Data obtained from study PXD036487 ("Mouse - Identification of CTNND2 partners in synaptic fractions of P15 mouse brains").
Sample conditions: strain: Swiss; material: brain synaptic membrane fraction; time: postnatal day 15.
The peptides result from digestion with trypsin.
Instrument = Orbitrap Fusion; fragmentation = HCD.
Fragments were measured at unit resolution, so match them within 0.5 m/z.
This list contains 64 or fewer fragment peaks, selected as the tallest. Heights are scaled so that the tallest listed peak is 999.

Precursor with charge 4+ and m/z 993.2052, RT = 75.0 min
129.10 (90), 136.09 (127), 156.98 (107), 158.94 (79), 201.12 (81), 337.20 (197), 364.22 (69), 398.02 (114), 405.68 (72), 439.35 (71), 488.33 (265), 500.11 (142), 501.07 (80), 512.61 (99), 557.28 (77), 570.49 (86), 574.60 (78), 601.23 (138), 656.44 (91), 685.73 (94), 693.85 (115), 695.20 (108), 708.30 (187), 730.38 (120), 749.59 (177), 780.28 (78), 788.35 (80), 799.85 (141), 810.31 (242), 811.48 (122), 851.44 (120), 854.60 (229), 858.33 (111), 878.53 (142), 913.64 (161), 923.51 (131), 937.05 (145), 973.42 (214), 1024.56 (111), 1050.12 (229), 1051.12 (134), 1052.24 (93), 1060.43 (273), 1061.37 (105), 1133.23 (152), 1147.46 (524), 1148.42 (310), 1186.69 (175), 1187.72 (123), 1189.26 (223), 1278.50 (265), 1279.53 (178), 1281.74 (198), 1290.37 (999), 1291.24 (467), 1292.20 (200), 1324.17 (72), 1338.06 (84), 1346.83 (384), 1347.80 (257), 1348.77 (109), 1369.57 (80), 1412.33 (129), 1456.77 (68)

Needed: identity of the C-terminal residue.
K, that is, lysine.

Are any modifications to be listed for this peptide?
No, there is none to report.

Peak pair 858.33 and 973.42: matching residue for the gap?
The distance between the peaks is 115.09, which fits the residue mass of aspartate (D), 115.03.

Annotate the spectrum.
y3 (337.20) | y4 (500.11) | y5 (601.23) | y6 (730.38) | y7 (858.33) | y8 (973.42) | y9 (1060.43) | y10 (1147.46) | y10^2 (574.60) | y11 (1278.50) | y19^2 (1050.12) | y22^2 (1186.69) | b7 (810.31) | b7^2 (405.68) | b8 (923.51) | b9 (1024.56) | b10^2 (570.49) | b12 (1369.57) | b13^2 (749.59) | b14^2 (799.85) | b22^2 (1189.26) | b24^2 (1290.37) | b25^2 (1346.83) | b26^2 (1412.33) | y1-H2O (129.10) | y14-H2O^2 (788.35) | immonium Y (136.09) | b7+i (811.48) | y9+i (1061.37) | y10+i (1148.42) | y11+i (1279.53)

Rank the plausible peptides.
IRQPSIDLTDDDQTSSVPHSAISDIMSSDQETYSCK
Certainty: 99%
Alternative assignments: none in contention

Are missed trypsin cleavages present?
Missed sites: 1, after R2.